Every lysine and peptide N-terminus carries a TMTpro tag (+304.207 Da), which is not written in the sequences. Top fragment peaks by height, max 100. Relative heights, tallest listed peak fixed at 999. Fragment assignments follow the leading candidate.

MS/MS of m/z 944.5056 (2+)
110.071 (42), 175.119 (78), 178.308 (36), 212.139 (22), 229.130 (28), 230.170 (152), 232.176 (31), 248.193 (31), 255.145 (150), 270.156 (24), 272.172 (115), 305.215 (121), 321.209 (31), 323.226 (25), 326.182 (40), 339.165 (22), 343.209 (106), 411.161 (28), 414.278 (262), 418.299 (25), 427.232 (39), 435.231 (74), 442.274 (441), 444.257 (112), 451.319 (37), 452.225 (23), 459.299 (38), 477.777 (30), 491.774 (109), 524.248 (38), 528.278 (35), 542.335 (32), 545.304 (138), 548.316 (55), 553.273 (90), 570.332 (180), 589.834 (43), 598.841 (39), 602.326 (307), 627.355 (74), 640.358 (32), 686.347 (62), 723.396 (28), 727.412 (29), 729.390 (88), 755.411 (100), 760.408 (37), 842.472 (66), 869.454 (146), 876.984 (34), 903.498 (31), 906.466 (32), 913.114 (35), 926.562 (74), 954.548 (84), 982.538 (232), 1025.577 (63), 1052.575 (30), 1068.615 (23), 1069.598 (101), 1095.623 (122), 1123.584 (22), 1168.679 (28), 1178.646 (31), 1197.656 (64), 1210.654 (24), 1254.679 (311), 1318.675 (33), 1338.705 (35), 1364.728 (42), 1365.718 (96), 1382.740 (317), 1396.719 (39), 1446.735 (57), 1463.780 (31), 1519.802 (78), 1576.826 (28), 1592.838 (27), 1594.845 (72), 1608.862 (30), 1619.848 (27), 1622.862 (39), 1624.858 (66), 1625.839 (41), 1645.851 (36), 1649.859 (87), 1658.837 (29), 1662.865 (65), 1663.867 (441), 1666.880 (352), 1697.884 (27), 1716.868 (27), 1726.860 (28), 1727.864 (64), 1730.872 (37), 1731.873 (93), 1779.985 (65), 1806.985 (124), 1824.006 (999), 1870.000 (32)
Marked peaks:
- y1 +R, 175.119
- y2 +P, 272.172
- y3 +A, 343.209
- y4 +T, 444.257
- y5 +T, 545.304
- y8 +LTM(+15.99), 906.466
- y12, 1318.675
- y13 +Q, 1446.735
- b1 +H, 442.274
- b2 +Q, 570.332
- b3 +G, 627.355
- b4 +Q, 755.411
- b5 +N, 869.454
- b6 +L, 982.538
- b7 +L, 1095.623
- b7^2, 548.316
- b8^2 +T, 598.841
- y2-17, 255.145
- y3-17, 326.182
- y4-17, 427.232
- y5-17, 528.278
- y7-64, 729.390
- y8-64, 842.472
- y10-64, 1069.598
- y11-64, 1197.656
- y12-64, 1254.679
- y13-64, 1382.740
- b8-18^2, 589.834
- a1, 414.278
- a2, 542.335
- a4, 727.412
- a6, 954.548
- imm(H), 110.071
- tag ion, 305.215
Peptide call: HQGQNLLTM(+15.99)TTAPR - 0.99
PTMs: oxidation on M9 | Chemical formula: C73[13C]7H135N23[15N]2O25S | Calculated monoisotopic mass: 1886.9957 Da | Precursor error: +0.5 ppm | Share of listed intensity explained: 44% | Bonds covered: 13 of 13 | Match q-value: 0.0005

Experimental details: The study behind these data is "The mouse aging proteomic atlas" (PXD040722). The sample under study is from Mus musculus. Proteins were digested with trypsin. The peptides were measured on Orbitrap Fusion Lumos.